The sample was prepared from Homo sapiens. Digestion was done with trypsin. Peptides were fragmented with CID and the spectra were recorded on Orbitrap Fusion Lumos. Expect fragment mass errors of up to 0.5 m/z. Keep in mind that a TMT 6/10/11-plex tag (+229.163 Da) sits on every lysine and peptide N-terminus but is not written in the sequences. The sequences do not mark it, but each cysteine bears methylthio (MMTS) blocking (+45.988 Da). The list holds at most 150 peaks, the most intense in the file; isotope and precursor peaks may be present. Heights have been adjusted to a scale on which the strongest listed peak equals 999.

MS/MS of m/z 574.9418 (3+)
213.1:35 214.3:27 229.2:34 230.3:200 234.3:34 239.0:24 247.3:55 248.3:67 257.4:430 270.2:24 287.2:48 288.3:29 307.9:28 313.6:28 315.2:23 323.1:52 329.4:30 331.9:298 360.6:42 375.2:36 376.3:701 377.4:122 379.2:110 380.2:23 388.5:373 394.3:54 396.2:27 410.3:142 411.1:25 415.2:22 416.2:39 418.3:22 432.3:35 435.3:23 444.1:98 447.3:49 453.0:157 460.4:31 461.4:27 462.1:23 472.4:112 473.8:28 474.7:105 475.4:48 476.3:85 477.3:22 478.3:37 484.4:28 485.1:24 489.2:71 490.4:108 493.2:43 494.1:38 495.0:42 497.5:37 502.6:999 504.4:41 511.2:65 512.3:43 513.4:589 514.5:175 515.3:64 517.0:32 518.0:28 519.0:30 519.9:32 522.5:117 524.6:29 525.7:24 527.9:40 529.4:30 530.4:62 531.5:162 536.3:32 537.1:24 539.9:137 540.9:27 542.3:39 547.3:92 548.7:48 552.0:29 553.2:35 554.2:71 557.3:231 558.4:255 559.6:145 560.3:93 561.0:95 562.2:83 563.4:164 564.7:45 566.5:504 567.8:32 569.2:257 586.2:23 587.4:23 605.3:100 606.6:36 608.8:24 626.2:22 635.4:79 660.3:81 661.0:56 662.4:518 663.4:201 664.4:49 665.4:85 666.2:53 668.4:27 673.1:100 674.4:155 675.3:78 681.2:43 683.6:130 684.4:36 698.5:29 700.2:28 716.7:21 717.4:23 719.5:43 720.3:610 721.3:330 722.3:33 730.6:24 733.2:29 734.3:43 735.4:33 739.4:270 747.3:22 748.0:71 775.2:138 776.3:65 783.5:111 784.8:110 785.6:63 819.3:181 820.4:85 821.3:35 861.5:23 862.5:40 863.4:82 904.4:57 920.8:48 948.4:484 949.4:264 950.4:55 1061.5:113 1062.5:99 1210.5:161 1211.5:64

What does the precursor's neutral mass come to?
It is 1721.804 Da, since (m/z − 1.00728) × 3 gives that value.

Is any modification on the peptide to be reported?
No, there is none to report.

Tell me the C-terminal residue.
That is lysine (K).

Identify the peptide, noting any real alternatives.
CPEDVELCHK
ID confidence: 99%
Next best: none close

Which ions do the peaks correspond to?
376.3 -> y1+, 513.4 -> y2+, 257.4 -> y2++, 662.4 -> y3+, 331.9 -> y3++, 388.5 -> y4++, 904.4 -> y5+, 453.0 -> y5++, 502.6 -> y6++, 673.1 -> y9++, 379.2 -> b1+, 476.3 -> b2+, 605.3 -> b3+, 720.3 -> b4+, 819.3 -> b5+, 410.3 -> b5++, 948.4 -> b6+, 474.7 -> b6++, 1061.5 -> b7+, 531.5 -> b7++, 1210.5 -> b8+, 674.4 -> b9++, 522.5 -> b7-H2O++, 665.4 -> b9-H2O++, 569.2 -> precursor-H2O+++, 377.4 -> y1+ iso1, 380.2 -> b1+ iso1, 477.3 -> b2+ iso1, 514.5 -> y2+ iso1, 663.4 -> y3+ iso1, 721.3 -> b4+ iso1, 820.4 -> b5+ iso1, 949.4 -> b6+ iso1, 1211.5 -> b8+ iso1